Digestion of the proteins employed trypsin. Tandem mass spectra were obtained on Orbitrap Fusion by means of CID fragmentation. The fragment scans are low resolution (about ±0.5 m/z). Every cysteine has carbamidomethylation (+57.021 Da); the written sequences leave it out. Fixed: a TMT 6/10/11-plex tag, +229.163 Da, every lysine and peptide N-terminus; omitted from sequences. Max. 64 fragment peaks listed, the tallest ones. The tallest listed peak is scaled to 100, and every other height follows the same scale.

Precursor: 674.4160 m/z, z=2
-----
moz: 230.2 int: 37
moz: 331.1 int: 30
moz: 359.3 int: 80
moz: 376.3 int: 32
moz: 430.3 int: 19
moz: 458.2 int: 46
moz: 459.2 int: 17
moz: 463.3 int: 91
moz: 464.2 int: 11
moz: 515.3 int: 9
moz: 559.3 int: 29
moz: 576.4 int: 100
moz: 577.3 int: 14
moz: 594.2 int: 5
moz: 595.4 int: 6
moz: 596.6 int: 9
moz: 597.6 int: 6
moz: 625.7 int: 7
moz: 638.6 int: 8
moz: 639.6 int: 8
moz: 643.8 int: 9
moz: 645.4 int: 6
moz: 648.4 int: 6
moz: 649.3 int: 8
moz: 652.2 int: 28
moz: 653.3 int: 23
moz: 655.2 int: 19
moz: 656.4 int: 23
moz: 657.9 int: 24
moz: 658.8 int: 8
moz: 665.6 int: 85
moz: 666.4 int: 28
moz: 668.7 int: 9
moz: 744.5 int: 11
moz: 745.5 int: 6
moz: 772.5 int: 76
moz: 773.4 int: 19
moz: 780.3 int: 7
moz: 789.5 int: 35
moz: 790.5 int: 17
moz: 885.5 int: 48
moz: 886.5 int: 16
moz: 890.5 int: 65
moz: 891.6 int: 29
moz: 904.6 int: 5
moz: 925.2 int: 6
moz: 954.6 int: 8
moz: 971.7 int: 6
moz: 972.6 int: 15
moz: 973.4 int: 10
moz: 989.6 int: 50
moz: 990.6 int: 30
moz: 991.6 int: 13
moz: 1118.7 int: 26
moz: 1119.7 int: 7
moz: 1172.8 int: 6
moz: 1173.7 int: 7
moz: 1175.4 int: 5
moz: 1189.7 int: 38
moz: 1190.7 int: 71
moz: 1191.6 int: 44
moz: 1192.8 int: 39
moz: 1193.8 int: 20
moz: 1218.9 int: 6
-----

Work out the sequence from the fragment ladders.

Given a precursor m/z of 674.4160 and a charge of 2+, the neutral mass equals 1346.817 Da.

y series, read from the C-terminus, beginning at water plus a proton (19.018):
y1 376.3: +357.3 = K(+229.16)
y2 463.3: +87.0 = S
y3 576.4: +113.1 = L/I
y5 789.5: +213.1 = a gap that may be G + R, or N + V (this step gives no order)
y6 890.5: +101.0 = T
y7 989.6: +99.1 = V
What remains between the final y ion and the whole peptide (MH+)? 358.2 = E with the terminal +229.16

The b series goes from the N-terminus, and its starting value is a proton (1.007):
b1 359.3: +358.3 = E with the terminal +229.16
b2 458.2: +98.9 = V
b3 559.3: +101.1 = T
b5 772.5: +213.2 = a gap that may be G + R, or N + V (this step gives no order)
b6 885.5: +113.0 = L/I
What remains between the final b ion and the whole peptide (MH+, less water)? 444.3 = a gap that may be K(+229.16) + S (this step gives no order)

Putting the steps together: EVT[213.2]LSK. This is not a full sequence. Leu and Ile weigh the same, so both are written L.

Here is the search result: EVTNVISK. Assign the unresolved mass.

NV weighs 213.111, for the gap of 213.2.
The peptide's calculated mass is 1346.818 Da.

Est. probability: 99%
Labelled peaks:
576.4: y3
463.3: y2
665.6: p-18^2+
359.3: b1
772.5: b5
890.5: y6
989.6: y7
885.5: b6
458.2: b2
789.5: y5
376.3: y1
990.6: y7 isotope
331.1: a1
559.3: b3
891.6: y6 isotope
656.4: b4-17
773.4: b5 isotope
430.3: a2
459.2: b2 isotope
790.5: y5 isotope
886.5: b6 isotope
972.6: b7 or y7-17
577.3: y3 isotope
744.5: a5
464.2: y2 isotope
954.6: b7-18
645.4: a4
971.7: y7-18